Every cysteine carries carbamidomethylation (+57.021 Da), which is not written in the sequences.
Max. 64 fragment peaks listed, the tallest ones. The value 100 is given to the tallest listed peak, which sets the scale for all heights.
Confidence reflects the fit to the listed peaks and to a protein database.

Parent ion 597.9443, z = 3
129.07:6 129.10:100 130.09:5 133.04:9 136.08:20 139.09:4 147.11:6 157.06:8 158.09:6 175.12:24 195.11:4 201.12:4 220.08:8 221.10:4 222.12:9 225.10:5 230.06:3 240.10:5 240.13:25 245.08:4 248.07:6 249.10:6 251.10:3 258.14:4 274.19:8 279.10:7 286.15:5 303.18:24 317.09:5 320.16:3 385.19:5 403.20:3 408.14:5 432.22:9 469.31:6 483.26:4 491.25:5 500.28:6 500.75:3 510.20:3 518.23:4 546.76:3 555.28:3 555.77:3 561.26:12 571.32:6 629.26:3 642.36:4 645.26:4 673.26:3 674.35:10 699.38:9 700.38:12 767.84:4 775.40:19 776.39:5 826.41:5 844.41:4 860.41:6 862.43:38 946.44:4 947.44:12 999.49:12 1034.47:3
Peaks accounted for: y1 at 175.12 | y2 at 303.18 | y3 at 432.22 | y4 at 561.26 | y5 at 674.35 | y6 at 775.40 | y7 at 862.43 | y8 at 999.49 | y12++ at 767.84 | b2 at 258.14 | y1-NH3 at 158.09 | y2-NH3 at 286.15 | y7-H2O at 844.41 | y8-H2O++ at 491.25 | y9-H2O++ at 555.28 | y9-NH3++ at 555.77 | b2-H2O at 240.13 | b3-H2O at 403.20 | b4-H2O at 518.23 | int(HS) at 225.10 | int(DE) at 245.08 | int(YD-CO) at 251.10 | int(YD) at 279.10 | int(YDE) at 408.14 | int(DEQH) at 510.20 | imm Y at 136.08
Sequences that fit:
1. EKYDEQHSTLEEQR [0.99]
PTMs: none
Formula: C74H114N22O30
Mass error: +2.2 ppm
Intensity explained: 46%
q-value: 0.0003
Neutral mass: 1790.811 Da

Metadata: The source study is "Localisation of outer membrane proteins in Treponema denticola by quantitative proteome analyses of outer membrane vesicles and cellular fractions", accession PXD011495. Organism(s): Treponema denticola ATCC 35405. The sample: strain: ATCC 35405. Cleavage enzyme: trypsin. Recorded on Q Exactive.